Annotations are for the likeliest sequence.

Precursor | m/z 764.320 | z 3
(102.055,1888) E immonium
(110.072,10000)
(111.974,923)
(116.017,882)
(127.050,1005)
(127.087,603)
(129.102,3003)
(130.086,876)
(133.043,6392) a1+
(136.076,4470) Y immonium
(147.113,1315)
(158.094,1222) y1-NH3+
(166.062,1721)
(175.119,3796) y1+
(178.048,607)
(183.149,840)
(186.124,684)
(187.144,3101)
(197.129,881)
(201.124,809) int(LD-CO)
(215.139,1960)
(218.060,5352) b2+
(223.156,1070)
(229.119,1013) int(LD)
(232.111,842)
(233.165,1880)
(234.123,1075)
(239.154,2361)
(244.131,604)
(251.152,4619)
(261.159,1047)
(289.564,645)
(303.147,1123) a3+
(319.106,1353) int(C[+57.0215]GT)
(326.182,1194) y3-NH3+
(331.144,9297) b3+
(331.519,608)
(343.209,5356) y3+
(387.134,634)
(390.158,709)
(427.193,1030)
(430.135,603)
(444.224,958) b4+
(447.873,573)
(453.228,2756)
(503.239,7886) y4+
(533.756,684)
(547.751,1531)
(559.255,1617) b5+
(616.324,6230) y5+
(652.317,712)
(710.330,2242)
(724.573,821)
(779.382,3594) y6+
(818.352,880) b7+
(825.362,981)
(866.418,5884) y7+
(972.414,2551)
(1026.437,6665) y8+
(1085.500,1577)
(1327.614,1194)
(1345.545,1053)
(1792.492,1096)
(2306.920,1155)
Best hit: C[+57.0215]GLLDC[+57.0215]VEC[+57.0215]GTC[+57.0215]SYIC[+57.0215]PAR - secure, 99%
PTMs: carbamidomethylation on C1, carbamidomethylation on C6, carbamidomethylation on C9, carbamidomethylation on C12 and carbamidomethylation on C16; Cleavages seen: 12 of 18; Order not shown by the fragments: C1-G2, C6-V7, E8-T11, P17-A18

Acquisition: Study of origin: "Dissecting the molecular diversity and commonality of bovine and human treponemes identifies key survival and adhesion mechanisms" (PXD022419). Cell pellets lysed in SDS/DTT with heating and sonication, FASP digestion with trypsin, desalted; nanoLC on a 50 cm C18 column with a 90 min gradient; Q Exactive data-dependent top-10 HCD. Sample conditions: organism: Treponema pedis; material: cell pellet. Proteins were cut into peptides with trypsin. The spectra were recorded on Q Exactive.